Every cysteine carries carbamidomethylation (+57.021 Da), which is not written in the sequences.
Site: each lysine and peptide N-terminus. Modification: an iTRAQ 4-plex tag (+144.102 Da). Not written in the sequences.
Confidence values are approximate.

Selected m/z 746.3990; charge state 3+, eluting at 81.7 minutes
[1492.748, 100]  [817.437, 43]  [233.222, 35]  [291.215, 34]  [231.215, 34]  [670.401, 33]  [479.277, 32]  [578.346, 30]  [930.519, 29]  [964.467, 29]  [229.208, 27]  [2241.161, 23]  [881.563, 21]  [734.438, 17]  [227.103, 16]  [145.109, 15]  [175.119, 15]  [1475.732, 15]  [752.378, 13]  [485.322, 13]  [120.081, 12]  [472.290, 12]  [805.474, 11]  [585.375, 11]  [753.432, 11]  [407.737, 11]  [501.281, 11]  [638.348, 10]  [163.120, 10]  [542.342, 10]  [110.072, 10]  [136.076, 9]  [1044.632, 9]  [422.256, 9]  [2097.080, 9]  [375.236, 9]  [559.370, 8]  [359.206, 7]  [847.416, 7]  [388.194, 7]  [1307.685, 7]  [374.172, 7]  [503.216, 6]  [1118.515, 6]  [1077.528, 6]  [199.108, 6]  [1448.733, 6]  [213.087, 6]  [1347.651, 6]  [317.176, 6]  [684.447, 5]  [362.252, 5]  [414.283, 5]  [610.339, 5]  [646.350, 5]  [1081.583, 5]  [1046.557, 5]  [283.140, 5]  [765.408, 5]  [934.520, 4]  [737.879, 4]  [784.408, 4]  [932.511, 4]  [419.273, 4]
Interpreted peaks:
- 120.081: imm(F)
- 145.109: cleaved tag
- 291.215: y1
- 359.206: y6-NH3++
- 374.172: int. PEF
- 414.283: b3
- 422.256: y2
- 479.277: y3
- 485.322: b4
- 503.216: int. PEFE
- 542.342: b5
- 578.346: y4
- 670.401: b6
- 734.438: y6
- 784.408: y13++
- 805.474: y7
- 817.437: b7
- 930.519: b8
- 934.520: y8
- 1081.583: y9
- 1307.685: y11
Putative IDs: {"VLGAGQM(ox)LPEFEAGVVGMK": "near certain"}
Chemical formula: C94[13C]6H165N23[15N]2O28S2
Protein: Trigger factor (tig, Q5F915)
Protein's organism: Neisseria gonorrhoeae
Neutral mass: 2236.175 Da
Peptide ends: one end was not made by the enzyme

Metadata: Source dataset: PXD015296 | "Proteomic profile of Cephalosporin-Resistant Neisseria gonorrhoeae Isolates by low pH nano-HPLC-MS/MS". The sample material stems from Neisseria gonorrhoeae. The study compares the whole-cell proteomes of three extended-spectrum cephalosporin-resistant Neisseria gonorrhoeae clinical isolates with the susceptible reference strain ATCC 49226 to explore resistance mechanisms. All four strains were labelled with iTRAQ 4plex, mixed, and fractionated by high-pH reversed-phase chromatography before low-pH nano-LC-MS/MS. The digestion used trypsin. Measurements were performed with Q Exactive as the instrument.